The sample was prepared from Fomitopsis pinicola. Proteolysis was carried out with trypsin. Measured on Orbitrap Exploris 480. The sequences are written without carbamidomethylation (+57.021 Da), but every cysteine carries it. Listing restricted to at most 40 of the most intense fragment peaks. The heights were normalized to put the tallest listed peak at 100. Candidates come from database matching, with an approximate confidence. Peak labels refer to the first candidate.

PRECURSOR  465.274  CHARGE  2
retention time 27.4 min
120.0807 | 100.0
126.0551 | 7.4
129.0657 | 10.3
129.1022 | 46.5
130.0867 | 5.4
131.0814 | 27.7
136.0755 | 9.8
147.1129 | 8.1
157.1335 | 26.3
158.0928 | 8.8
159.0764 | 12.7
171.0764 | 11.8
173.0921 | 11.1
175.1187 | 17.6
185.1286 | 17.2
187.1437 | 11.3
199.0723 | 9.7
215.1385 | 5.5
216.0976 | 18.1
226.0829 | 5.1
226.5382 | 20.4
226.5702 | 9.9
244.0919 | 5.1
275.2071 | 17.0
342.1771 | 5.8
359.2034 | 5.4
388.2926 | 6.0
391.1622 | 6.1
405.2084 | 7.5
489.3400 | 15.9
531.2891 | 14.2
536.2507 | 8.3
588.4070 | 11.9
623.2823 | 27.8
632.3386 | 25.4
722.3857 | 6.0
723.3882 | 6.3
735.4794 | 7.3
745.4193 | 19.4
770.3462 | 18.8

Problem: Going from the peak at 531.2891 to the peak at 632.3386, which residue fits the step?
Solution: Gap 101.0495: threonine (T), residue mass 101.0477.

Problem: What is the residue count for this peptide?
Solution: 9 residues.

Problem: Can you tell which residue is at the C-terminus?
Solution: The residue is arginine (R).

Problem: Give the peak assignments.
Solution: 175.12 y1, 359.20 y3, 531.29 y5, 632.34 y6, 745.42 y7, 185.13 b2, 158.09 y1-NH3, 342.18 y3-NH3, 157.13 a2

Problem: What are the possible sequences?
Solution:
1) ALLTATPSR | high
Likely interfering peptide: TNAENEFVTIKK (3+, m/z 465.25): 147.11 y1, 216.10 b2, 275.21 y2, 388.29 y3, 489.34 y4, 588.41 y5, 735.48 y6